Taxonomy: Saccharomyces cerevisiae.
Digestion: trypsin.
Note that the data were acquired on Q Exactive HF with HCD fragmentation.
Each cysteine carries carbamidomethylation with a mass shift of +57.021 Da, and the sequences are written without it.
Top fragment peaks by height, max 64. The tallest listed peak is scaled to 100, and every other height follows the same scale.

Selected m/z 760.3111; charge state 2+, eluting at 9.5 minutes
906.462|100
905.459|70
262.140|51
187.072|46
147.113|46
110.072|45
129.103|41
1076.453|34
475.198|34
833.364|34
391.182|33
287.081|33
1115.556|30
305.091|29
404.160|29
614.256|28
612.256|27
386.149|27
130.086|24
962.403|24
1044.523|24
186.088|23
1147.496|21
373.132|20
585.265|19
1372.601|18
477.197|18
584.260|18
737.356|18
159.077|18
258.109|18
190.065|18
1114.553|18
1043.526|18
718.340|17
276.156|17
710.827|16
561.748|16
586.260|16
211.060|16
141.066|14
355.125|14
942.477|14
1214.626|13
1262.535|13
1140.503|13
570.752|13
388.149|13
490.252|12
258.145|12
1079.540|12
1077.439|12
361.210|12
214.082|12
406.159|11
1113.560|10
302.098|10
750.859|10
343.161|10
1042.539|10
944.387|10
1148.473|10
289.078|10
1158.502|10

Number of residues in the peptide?
Number of residues: 14.

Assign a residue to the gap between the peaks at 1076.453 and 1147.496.
Gap of 71.043 observed, consistent with residue mass 71.037 for alanine (A).

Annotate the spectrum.
ion	m/z
y1	147.11
y2	276.16
y3	391.18
y4	490.25
y6	718.34
y7	833.36
y8	962.40
y9	1076.45
y10	1147.50
b2	187.07
b3	258.11
b4	373.13
y1-H2O	129.10
y1-NH3	130.09
y2-H2O	258.15
y8-H2O	944.39
b4-H2O	355.13
a2	159.08
N[Deamidated]AD internal	302.10

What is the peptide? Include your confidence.
AN[Deamidated]ADANEDNNVDEK, confident